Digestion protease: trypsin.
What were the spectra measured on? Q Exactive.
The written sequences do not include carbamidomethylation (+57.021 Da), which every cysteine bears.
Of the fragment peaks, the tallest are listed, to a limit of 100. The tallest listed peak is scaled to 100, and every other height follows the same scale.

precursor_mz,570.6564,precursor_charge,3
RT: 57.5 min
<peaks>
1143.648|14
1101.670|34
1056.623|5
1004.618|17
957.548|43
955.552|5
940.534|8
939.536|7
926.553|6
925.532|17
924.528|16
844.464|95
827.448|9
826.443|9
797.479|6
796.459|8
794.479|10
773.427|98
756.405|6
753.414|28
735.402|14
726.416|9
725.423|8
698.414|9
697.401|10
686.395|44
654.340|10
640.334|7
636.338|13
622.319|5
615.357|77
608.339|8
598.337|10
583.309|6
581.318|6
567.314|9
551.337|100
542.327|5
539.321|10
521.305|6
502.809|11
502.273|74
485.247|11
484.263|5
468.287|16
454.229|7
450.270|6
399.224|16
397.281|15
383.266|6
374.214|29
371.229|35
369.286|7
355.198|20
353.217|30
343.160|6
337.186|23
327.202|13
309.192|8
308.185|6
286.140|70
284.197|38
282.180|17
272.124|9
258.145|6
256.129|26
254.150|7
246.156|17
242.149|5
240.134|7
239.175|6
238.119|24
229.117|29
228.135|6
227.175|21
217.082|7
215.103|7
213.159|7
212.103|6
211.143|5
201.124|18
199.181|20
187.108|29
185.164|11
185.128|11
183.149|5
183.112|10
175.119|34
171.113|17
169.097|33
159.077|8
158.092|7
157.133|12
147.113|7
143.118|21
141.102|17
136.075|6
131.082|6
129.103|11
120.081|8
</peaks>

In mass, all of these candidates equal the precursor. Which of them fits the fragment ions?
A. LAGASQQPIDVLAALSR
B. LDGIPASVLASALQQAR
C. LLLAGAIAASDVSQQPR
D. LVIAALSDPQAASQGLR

Answer: B (LDGIPASVLASALQQAR). Series b and y, matched ions: 3 for A, 18 for B, 2 for C and 3 for D.

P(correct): 99%
Assignments: 773.427 [y7], 844.464 [y8], 615.357 [y5], 502.273 [y4], 286.140 [b3], 686.395 [y6], 957.548 [y9], 284.197 [int VLA], 371.229 [a4], 175.119 [y1], 169.097 [int PA], 187.108 [int SV], 229.117 [b2], 374.214 [y3], 753.414 [b8], 256.129 [int PAS], 238.119 [int PAS-H2O], 143.118 [int GI-CO], 355.198 [int PASV], 201.124 [a2], 171.113 [int GI], 246.156 [y2], 282.180 [int IPA], 141.102 [int PA-CO], 399.224 [b4], 735.402 [b8-H2O], 1143.648 [y11], 636.338 [b7-H2O], 157.133 [int LA-CO], 185.164 [int VL-CO], 485.247 [y4-NH3], 185.128 [int LA], 539.321 [a6], 654.340 [b7], 598.337 [y5-NH3], 567.314 [b6], 159.077 [int AS], 725.423 [a8], 940.534 [y9-H2O iso1], 213.159 [int VL], 939.536 [y9-H2O], 158.092 [y1-NH3], 131.082 [int AS-CO], 308.185 [y5++], 756.405 [y7-NH3], 258.145 [a3], 242.149 [int LQ], 1056.623 [y10], 183.149 [int IP-CO], 211.143 [int IP], 484.263 [y4-H2O]